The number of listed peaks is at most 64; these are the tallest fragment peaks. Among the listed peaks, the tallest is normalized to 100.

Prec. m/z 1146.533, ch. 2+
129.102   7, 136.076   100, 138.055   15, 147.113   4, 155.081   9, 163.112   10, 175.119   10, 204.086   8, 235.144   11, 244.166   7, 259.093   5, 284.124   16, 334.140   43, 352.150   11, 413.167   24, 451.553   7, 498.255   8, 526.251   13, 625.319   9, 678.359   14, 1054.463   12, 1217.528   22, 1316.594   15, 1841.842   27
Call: TSYVPGEEIVYSC[Carbamidomethyl]Q[Deamidated]PGYVSR 0.90
PTMs: carbamidomethylation on C13 and deamidation on Q14
Formula: C101H150N24O35S
Monoisotopic mass: 2291.0416 Da
Share of listed intensity explained: 81%
Cleavages seen: 7 of 19
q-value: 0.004
Protein's organism: Equus caballus
Precursor neutral mass: 2291.051 Da
What each peak is:
imm. Y: 136.076
b3-H2O: 334.140
y16: 1841.842
int PGEE: 413.167
y10: 1217.528
int PGE: 284.124
y11: 1316.594
y6: 678.359
int PGEEI: 526.251
y9: 1054.463
b3: 352.150
y1: 175.119
int PGEEIV: 625.319
int PG: 155.081
int EE: 259.093

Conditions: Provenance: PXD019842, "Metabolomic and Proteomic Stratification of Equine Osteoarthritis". Sample species: Equus caballus. Experimental condition: material: synovial fluid; extract: native (no depletion). The enzyme used for digestion was trypsin. The experiment used Q Exactive as its mass spectrometer.